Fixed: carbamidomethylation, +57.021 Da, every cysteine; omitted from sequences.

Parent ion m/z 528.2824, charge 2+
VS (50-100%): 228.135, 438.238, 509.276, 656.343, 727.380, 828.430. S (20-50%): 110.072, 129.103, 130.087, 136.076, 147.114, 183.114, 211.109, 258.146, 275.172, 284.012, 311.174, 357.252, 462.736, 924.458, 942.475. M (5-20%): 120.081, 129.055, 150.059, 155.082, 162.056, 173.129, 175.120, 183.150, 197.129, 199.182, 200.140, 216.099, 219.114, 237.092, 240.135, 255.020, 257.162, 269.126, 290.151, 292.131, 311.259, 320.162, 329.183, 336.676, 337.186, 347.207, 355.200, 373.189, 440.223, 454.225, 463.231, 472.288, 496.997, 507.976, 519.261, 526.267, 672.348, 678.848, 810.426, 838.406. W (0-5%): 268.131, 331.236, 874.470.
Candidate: LNTAFAYQK (99%)
Mods: none | Intensity explained: 67% | Backbone bonds with an ion: 8 of 8 | Protein's organism: Homo sapiens
Fragment ions:
| m/z | ion |
|---|---|
| 828.430 | y7 |
| 656.343 | y5 |
| 228.135 | b2 |
| 727.380 | y6 |
| 509.276 | y4 |
| 438.238 | y3 |
| 129.103 | y1-H2O |
| 147.114 | y1 |
| 311.174 | b3-H2O |
| 942.475 | y8 |
| 136.076 | Y immonium |
| 130.087 | y1-NH3 |
| 211.109 | b2-NH3 |
| 258.146 | y2-NH3 |
| 462.736 | y8-H2O^2 |
| 275.172 | y2 |
| 924.458 | y8-H2O |
| 292.131 | int(YQ) |
| 329.183 | b3 |
| 463.231 | y8-NH3^2 |
| 257.162 | y2-H2O |
| 216.099 | int(NT) |
| 200.140 | a2 |
| 120.081 | F immonium |
| 320.162 | y5-NH3^2 |
| 219.114 | int(AF) |
| 290.151 | int(AFA) |
| 810.426 | y7-H2O |

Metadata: The sample was prepared from Homo sapiens. Precursors were fragmented using HCD.